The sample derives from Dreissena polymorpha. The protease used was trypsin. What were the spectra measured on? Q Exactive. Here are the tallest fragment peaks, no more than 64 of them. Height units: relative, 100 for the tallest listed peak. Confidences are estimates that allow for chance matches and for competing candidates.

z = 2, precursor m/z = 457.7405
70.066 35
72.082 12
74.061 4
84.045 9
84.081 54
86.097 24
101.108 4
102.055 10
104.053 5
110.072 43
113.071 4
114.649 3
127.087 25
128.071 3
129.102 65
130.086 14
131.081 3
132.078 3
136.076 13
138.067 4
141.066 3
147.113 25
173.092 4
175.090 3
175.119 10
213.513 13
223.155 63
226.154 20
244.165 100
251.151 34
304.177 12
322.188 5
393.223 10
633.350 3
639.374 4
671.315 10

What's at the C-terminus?
Lysine (K).

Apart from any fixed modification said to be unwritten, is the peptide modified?
No, none.

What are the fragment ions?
{"147.113": "y_1", "244.165": "y_2", "251.151": "b_2", "322.188": "b_3", "393.223": "b_4", "671.315": "b_6", "129.102": "y_1-H2O", "130.086": "y_1-NH3", "226.154": "y_2-H2O", "304.177": "b_3-H2O", "223.155": "a_2", "70.066": "immonium P", "84.081": "immonium K-NH3", "86.097": "immonium L/I", "101.108": "immonium K", "110.072": "immonium H", "136.076": "immonium Y"}

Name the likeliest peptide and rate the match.
HIAAYDPK, 0.98